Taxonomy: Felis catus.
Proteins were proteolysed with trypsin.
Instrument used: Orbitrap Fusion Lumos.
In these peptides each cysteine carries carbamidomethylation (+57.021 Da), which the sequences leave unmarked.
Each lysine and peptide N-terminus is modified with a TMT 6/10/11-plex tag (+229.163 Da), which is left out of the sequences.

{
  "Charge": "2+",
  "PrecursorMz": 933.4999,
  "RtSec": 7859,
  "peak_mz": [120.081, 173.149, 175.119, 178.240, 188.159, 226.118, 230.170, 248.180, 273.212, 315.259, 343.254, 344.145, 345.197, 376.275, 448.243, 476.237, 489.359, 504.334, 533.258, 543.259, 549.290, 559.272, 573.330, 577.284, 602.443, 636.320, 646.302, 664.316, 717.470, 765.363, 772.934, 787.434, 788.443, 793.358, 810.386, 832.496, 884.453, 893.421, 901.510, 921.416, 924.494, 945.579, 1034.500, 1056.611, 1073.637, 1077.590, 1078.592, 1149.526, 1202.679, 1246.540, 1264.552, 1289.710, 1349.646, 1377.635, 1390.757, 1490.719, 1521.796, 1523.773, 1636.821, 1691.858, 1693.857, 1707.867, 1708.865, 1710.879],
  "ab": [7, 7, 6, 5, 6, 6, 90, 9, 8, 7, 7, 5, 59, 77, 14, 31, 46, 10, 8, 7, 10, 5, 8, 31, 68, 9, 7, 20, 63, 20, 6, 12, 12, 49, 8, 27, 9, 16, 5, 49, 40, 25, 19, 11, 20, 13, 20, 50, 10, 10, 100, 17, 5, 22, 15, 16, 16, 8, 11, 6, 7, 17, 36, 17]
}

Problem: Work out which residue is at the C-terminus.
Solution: The residue is lysine (K).

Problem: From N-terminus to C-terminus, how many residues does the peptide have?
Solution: 12 residues long.

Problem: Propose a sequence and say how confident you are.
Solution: DMTSEQLDDILK
P(correct): 99%
Could also be: nothing close

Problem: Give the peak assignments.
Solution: 230.170 = intact tag, 344.145 = LDD internal, 345.197 = b1, 376.275 = y1, 448.243 = a2, 476.237 = b2, 489.359 = y2, 549.290 = a3, 559.272 = b3-H2O, 577.284 = b3, 602.443 = y3, 636.320 = a4, 646.302 = b4-H2O, 664.316 = b4, 717.470 = y4, 765.363 = a5, 793.358 = b5, 832.496 = y5, 893.421 = a6, 921.416 = b6, 924.494 = parent-H2O++, 945.579 = y6, 1034.500 = b7, 1056.611 = y7-NH3, 1073.637 = y7, 1149.526 = b8, 1202.679 = y8, 1246.540 = b9-H2O, 1264.552 = b9, 1289.710 = y9, 1349.646 = a10, 1377.635 = b10, 1390.757 = y10, 1490.719 = b11, 1521.796 = y11

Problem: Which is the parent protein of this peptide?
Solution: Sodium/potassium-transporting ATPase subunit alpha (ATP1A1, A0ABI8A2Q4), residues 702 to 713.